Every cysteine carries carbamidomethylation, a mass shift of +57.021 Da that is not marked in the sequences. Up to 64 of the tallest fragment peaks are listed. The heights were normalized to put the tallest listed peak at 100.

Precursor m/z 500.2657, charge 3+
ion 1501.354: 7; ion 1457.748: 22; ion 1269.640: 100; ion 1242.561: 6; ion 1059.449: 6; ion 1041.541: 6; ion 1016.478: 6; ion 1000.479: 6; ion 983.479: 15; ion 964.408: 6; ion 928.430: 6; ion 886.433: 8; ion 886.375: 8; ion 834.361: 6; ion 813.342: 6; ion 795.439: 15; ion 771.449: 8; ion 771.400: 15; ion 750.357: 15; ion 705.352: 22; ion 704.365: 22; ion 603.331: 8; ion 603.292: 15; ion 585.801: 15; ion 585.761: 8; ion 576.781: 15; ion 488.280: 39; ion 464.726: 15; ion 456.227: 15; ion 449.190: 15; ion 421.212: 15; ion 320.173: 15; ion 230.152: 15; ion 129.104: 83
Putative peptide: TKVELSHTDAELR
Estimated probability: 99%
Other contenders: none
Backbone bonds with an ion: 7 of 12; From protein: ubiquitinyl hydrolase 1 (LOC101499597, A0A1S3E7H0); Protein positions: 967-979; Neutral mass: 1497.775 Da; Residues the ladder does not order: T1-K2, T8-D9, A10-R13
Fragment matches: b2 230.152; y7^2 421.212; y8^2 464.726; y4 488.280; y10-H2O^2 576.781; y10^2 585.801; y6 704.365; b7 795.439; y8 928.430; y9 1041.541; y11 1269.640

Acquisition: The sample is from Cicer arietinum. Experimental condition: material: seed; extract: TiO2 phosphopeptide enrichment. The protein sample was treated with trypsin for digestion. The experiment used TripleTOF 6600 as its mass spectrometer.